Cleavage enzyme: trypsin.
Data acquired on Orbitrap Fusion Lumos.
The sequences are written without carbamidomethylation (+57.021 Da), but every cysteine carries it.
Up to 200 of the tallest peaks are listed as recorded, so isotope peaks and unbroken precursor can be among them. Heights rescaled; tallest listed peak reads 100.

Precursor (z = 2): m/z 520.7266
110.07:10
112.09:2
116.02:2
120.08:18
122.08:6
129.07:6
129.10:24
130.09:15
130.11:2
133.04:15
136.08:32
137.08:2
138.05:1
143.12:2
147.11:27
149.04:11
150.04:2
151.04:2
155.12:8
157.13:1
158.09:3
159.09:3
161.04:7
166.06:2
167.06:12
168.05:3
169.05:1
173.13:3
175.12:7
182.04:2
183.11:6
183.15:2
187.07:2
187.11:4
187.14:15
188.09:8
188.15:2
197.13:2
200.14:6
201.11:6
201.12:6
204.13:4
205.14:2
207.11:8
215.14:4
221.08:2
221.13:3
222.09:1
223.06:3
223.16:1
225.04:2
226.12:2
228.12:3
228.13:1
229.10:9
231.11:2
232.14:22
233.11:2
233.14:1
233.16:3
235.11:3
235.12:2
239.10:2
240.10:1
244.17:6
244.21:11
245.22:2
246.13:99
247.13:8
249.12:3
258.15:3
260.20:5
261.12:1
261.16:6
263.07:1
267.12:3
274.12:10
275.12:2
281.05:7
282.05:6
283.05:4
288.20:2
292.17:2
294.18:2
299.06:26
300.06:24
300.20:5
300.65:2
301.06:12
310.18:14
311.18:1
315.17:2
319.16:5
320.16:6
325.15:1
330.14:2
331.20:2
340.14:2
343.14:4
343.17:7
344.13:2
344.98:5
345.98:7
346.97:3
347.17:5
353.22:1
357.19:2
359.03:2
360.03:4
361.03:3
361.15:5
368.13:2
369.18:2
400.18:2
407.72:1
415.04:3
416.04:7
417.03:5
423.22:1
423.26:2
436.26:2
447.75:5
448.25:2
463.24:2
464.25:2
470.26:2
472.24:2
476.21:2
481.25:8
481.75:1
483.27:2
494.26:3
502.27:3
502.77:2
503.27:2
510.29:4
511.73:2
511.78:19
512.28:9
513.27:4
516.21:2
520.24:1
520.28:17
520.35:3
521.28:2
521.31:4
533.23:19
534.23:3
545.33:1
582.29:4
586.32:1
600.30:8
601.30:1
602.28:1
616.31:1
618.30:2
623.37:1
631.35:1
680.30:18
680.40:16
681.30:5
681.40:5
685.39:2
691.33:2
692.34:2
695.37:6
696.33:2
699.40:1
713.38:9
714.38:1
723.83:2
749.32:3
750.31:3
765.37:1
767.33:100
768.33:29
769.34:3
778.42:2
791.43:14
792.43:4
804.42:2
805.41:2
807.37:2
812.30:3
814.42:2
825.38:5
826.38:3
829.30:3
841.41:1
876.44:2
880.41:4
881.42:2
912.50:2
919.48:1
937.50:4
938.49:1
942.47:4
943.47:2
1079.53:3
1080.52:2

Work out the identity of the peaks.
imm. R-NH3 (112.09) | imm. F (120.08) | a1 (133.04) | y1-NH3 (158.09) | y1 (175.12) | y2 (232.14) | y2 M+1 (233.14) | a2 (246.13) | a2 M+1 (247.13) | y5^2 (267.12) | b2 (274.12) | b2 M+1 (275.12) | y3-NH3 (330.14) | b3-H2O (343.14) | y3 (347.17) | b3 (361.15) | y4 (476.21) | precursor-H2O^2 (511.73) | y5-NH3 (516.21) | y5 (533.23) | y5 M+1 (534.23) | y6 (680.30) | y6 M+1 (681.30) | y7-H2O (749.32) | y7-NH3 (750.31) | y7 (767.33) | y7 M+1 (768.33) | y7 M+2 (769.34) | y8 (880.41) | y8 M+1 (881.42)

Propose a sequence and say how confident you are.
{"CISFGEDGR": "99%"}

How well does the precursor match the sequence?
m/z calculated: 520.7269. Resulting error: -0.6 ppm.